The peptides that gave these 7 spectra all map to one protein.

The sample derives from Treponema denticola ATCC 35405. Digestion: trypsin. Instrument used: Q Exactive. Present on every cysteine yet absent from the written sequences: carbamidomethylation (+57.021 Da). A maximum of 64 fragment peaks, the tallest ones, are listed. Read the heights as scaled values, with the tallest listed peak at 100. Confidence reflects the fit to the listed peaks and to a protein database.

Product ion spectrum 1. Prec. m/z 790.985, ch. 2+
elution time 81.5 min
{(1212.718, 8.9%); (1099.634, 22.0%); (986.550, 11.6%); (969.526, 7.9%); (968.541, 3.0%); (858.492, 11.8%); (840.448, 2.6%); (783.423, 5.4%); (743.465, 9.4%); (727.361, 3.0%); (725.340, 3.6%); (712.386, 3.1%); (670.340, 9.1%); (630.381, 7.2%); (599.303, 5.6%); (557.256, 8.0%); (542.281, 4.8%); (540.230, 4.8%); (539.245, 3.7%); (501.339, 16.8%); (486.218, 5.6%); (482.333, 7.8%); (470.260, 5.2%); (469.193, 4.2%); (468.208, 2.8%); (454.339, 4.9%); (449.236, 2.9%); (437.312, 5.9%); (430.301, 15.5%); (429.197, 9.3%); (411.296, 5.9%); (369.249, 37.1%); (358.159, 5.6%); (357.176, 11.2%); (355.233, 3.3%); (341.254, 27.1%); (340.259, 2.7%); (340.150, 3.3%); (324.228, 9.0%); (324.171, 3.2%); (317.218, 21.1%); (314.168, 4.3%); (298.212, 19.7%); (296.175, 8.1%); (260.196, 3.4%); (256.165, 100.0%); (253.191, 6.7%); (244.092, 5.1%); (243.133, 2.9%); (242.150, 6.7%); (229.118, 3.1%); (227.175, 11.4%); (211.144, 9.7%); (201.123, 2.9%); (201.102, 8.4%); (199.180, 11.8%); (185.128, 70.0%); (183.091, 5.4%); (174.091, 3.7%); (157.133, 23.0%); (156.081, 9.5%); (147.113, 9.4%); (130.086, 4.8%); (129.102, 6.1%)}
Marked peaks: 129.102 y1-H2O, 130.086 y1-NH3, 147.113 y1, 157.133 a2, 185.128 b2, 199.180 int. LI-CO, 201.123 int. DL-CO, 227.175 int. LI, 229.118 int. DL, 242.150 int. IQ, 243.133 int. LE, 244.092 int. QD, 256.165 b3, 260.196 y2, 298.212 int. ALI, 314.168 int. LEA, 317.218 y3, 340.150 int. DLE-H2O, 340.259 int. LII, 341.254 a4, 355.233 int. IIQ, 357.176 int. IQD, 358.159 int. DLE, 369.249 b4, 411.296 int. ALII, 429.197 int. DLEA, 430.301 y4, 454.339 a5, 470.260 int. IIQD, 482.333 b5, 486.218 int. QDLE, 501.339 y5, 630.381 y6, 743.465 y7, 858.492 y8, 968.541 y9-H2O, 969.526 y9-NH3, 986.550 y9, 1099.634 y10, 1212.718 y11
Possible sequences:
1. LAALIIQDLEAIGLK [0.99]

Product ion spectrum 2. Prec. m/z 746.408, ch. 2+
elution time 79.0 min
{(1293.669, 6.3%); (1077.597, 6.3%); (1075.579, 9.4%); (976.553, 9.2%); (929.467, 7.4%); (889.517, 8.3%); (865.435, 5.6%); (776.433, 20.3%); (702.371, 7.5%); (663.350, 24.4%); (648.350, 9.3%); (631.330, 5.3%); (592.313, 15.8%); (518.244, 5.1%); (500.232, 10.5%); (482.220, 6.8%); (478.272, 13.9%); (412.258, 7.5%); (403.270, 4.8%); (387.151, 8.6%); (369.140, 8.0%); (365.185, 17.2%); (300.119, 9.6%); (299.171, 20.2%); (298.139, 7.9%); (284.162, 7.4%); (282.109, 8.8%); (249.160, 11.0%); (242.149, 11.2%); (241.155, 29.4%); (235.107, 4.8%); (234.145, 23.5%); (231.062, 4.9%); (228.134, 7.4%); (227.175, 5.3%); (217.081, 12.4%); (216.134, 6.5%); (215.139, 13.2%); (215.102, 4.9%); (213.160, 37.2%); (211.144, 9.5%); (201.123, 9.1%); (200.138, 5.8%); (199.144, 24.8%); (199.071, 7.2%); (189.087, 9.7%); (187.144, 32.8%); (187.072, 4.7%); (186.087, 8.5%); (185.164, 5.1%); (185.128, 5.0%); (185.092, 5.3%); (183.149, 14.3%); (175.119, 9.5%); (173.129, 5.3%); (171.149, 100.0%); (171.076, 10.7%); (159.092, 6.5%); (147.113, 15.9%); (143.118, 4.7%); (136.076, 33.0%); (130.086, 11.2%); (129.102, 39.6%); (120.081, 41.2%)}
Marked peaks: 129.102 y1-H2O, 130.086 y1-NH3, 147.113 y1, 171.149 a2, 199.144 b2, 216.134 y2-H2O, 234.145 y2, 299.171 int. LAN, 365.185 y3, 412.258 int. LLAN, 478.272 y4, 592.313 y5, 663.350 y6, 776.433 y7, 889.517 y8, 976.553 y9, 1077.597 y10, 1293.669 y12
Possible sequences:
1. VVDTTSLLANLMSK [0.99]

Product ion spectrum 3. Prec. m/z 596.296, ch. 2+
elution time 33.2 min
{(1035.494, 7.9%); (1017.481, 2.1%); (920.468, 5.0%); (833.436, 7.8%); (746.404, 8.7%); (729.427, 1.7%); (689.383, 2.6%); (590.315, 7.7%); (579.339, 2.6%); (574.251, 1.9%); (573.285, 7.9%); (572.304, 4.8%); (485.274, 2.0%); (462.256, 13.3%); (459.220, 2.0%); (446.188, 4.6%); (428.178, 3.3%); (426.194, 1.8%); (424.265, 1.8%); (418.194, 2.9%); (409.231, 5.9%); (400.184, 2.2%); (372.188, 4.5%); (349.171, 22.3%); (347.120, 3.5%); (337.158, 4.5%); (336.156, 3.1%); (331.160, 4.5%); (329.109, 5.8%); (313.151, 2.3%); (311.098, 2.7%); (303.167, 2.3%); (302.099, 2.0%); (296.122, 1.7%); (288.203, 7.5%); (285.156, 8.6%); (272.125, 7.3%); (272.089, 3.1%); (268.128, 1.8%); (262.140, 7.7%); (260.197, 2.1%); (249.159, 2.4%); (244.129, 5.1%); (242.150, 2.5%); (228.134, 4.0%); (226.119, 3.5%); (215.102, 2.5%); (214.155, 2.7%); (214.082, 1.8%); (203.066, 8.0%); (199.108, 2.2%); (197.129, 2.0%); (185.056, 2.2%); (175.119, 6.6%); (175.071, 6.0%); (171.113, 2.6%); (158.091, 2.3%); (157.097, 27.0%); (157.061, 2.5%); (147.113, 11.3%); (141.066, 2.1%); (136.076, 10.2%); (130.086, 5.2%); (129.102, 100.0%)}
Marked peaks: 129.102 a2, 130.086 y1-NH3, 147.113 y1, 157.061 int. SS-H2O, 157.097 b2, 175.071 int. SS, 185.056 int. DS-H2O, 203.066 int. DS, 214.155 int. QI-CO, 215.102 int. VD, 228.134 int. VQ, 242.150 int. QI, 244.129 a3, 262.140 y2, 272.125 b3, 285.156 int. GVQ, 331.160 y3-H2O, 347.120 int. DSSG, 349.171 y3, 372.188 int. SGVQ, 418.194 a5, 428.178 b5-H2O, 446.188 b5, 462.256 y4, 572.304 y5-H2O, 573.285 y5-NH3, 590.315 y5, 689.383 y6, 746.404 y7, 833.436 y8, 920.468 y9, 1017.481 y10-H2O, 1035.494 y10
Possible sequences:
1. GVDSSGVQISDK [0.99]

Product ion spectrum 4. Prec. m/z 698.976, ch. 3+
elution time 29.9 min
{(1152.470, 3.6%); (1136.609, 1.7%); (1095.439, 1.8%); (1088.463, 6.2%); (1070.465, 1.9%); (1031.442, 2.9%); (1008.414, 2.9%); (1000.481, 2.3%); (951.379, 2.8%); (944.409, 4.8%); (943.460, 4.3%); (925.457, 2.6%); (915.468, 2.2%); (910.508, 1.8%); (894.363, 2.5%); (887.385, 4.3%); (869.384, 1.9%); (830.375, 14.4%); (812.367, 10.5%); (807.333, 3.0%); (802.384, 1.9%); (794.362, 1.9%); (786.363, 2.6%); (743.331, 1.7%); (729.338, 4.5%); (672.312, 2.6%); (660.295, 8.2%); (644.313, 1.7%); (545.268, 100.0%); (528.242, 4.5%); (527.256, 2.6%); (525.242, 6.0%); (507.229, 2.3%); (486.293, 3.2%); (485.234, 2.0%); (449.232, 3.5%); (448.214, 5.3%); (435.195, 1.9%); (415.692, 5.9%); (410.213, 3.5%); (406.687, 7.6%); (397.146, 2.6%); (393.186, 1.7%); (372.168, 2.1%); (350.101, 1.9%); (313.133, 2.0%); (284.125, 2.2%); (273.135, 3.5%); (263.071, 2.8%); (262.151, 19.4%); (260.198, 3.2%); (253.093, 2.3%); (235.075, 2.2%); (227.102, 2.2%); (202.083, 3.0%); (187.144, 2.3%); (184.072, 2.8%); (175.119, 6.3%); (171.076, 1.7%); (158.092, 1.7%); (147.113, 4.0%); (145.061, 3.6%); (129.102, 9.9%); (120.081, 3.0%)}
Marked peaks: 120.081 Imm-F, 145.061 int. GS, 158.092 y1-NH3, 175.119 y1, 184.072 int. GSG-H2O, 202.083 int. GSG, 235.075 int. SM(ox), 253.093 int. HD, 262.151 y2, 263.071 int. M(ox)D, 273.135 y5(2+), 284.125 int. PGE, 350.101 int. SM(ox)D, 393.186 b4-NH3, 397.146 int. GSHD, 406.687 b8-H2O(2+), 410.213 b4, 415.692 b8(2+), 448.214 y4, 507.229 b5-H2O, 525.242 b5, 527.256 y5-H2O, 528.242 y5-NH3, 545.268 y5, 644.313 a6, 660.295 y6, 672.312 b6, 729.338 b7, 743.331 y7-CH4SO, 802.384 a8, 807.333 y7, 812.367 b8-H2O, 830.375 b8, 887.385 y9-CH4SO, 894.363 y8, 915.468 a9, 925.457 b9-H2O, 943.460 b9, 944.409 y10-CH4SO, 951.379 y9, 1000.481 b10, 1008.414 y10, 1031.442 y11-CH4SO, 1088.463 y12-CH4SO, 1095.439 y11, 1152.470 y12
Possible sequences:
1. KGSHDFGTIGSGGSM(ox)DPGESR [0.99]

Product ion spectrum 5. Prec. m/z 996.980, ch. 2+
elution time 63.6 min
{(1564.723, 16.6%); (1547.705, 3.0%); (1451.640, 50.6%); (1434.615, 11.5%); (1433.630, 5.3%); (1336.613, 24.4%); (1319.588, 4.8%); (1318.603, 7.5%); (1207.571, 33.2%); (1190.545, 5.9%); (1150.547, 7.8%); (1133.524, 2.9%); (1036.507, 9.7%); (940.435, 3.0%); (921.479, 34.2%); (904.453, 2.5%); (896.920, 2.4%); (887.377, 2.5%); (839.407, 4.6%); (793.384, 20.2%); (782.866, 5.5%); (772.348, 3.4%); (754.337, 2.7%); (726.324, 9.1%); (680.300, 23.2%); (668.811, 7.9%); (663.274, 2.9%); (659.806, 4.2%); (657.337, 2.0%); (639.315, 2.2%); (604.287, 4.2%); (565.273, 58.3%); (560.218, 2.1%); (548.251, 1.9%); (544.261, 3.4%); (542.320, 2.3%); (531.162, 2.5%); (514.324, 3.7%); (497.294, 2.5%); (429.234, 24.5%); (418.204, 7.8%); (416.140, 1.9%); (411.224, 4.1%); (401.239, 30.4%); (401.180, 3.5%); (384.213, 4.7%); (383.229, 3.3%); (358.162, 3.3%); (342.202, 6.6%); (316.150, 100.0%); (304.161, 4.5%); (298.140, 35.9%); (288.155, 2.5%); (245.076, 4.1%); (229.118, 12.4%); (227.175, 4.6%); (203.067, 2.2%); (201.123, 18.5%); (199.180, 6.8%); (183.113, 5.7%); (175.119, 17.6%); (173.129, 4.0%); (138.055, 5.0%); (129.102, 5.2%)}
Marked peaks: 173.129 a2, 175.119 y1, 183.113 b2-H2O, 199.180 int. LI-CO, 201.123 b2, 203.067 int. SD, 227.175 int. LI, 229.118 int. DL, 245.076 int. DE, 288.155 a3, 298.140 b3-H2O, 304.161 y2, 316.150 b3, 342.202 int. DLI, 358.162 int. IDE, 401.180 y3-NH3, 401.239 a4, 411.224 b4-H2O, 416.140 int. DEGN, 418.204 y3, 429.234 b4, 514.324 a5, 542.320 b5, 548.251 y4-NH3, 565.273 y4, 604.287 y10(2+), 659.806 y11-H2O(2+), 663.274 y5-NH3, 668.811 y11(2+), 680.300 y5, 726.324 y12(2+), 782.866 y13(2+), 793.384 y6, 839.407 y14(2+), 896.920 y15(2+), 904.453 y7-NH3, 921.479 y7, 940.435 y16(2+), 1036.507 y8, 1133.524 y9-NH3, 1150.547 y9, 1190.545 y10-NH3, 1207.571 y10, 1318.603 y11-H2O, 1319.588 y11-NH3, 1336.613 y11, 1433.630 y12-H2O, 1434.615 y12-NH3, 1451.640 y12, 1547.705 y13-NH3, 1564.723 y13
Possible sequences:
1. LSDLIDEGNDKLDFNER [0.99]

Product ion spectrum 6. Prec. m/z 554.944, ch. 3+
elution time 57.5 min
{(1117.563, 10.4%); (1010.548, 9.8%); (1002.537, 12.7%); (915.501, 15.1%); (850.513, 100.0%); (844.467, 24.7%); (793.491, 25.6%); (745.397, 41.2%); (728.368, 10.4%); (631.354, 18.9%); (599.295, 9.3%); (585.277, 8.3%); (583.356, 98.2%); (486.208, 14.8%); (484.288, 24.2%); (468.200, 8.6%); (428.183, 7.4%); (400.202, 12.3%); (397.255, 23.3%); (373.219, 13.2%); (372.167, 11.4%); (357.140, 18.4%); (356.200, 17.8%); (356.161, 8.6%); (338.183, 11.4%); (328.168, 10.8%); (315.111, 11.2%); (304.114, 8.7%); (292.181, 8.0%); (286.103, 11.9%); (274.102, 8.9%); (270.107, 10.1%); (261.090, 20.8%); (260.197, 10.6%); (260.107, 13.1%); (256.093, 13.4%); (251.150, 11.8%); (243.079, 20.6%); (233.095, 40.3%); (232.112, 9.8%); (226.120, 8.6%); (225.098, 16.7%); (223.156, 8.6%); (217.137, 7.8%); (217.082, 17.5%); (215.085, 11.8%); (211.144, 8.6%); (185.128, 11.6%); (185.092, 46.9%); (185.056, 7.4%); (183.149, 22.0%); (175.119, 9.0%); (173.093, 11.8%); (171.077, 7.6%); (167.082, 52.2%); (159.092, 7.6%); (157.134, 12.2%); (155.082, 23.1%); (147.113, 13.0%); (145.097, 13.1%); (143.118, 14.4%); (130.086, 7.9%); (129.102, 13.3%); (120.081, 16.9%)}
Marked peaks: 120.081 Imm-F, 129.102 y1-H2O, 130.086 y1-NH3, 147.113 y1, 233.095 a2, 243.079 b2-H2O, 256.093 int. DSA-H2O, 260.197 y2, 261.090 b2, 274.102 int. DSA, 286.103 int. TDS-H2O, 304.114 int. TDS, 338.183 int. SHI, 356.161 b3-H2O, 372.167 int. FSH, 397.255 y3, 484.288 y4, 486.208 int. NFSH, 631.354 y5, 728.368 y6-NH3, 745.397 y6, 844.467 y7, 915.501 y8, 1002.537 y9, 1117.563 y10
Possible sequences:
1. EMIATDSAVNFSHIK [0.99]
Likely also present: VCGPIPLPTR, 2+, precursor 555.31. Ions: 175.119 y1, 260.107 b2, 373.219 y3, 583.356 y5, 793.491 y7, 850.513 y8, 1010.548 y9

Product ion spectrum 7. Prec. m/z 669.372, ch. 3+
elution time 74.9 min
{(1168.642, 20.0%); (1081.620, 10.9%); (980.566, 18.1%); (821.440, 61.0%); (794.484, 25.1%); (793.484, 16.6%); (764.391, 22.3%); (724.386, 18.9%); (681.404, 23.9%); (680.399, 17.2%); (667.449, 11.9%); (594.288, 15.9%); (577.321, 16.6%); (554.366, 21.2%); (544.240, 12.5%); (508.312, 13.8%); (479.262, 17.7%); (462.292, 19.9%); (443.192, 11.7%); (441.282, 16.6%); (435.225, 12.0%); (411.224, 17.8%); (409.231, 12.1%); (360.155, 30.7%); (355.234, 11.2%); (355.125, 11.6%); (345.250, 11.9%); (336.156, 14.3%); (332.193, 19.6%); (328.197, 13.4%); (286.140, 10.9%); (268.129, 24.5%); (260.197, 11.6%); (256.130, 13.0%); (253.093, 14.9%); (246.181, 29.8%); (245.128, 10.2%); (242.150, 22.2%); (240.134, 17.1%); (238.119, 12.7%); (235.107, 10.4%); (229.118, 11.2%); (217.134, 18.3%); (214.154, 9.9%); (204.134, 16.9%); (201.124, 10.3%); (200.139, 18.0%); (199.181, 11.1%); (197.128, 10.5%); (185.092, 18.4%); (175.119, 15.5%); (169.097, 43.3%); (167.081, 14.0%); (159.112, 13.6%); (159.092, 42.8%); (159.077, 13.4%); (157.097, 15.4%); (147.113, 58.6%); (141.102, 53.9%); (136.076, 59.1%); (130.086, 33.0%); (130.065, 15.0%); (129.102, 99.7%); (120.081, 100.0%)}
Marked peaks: 120.081 Imm-F, 129.102 y1-H2O, 130.086 y1-NH3, 147.113 y1, 200.139 b2, 260.197 y2, 328.197 b3, 355.234 int. QIL, 360.155 int. PFD, 411.224 y7(2+), 441.282 b4, 462.292 y4, 554.366 b5, 577.321 y5, 667.449 b6, 724.386 y6, 764.391 b13-NH3(2+), 821.440 y7, 1168.642 b10-NH3
Possible sequences:
1. AKQILIQENFPFDTTLK [0.99]
Likely also present: APSTWLTAYVVK, 2+, precursor 668.37. Ions: 169.097 b2, 246.181 y2, 256.130 b3, 345.250 y3, 508.312 y4, 680.399 y6, 793.484 y7

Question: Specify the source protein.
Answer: Oligopeptide/dipeptide ABC transporter, peptide-binding protein (TDE_1273, Q73N82).

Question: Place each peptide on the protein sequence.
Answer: GVDSSGVQISDK (144-155), VVDTTSLLANLMSK (251-264), AKQILIQENFPFDTTLK (363-379), LAALIIQDLEAIGLK (391-405), KGSHDFGTIGSGGSMDPGESR (422-442), EMIATDSAVNFSHIK (443-457), LSDLIDEGNDKLDFNER (461-477).

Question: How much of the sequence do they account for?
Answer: 111 of 531 amino acid residues (21%).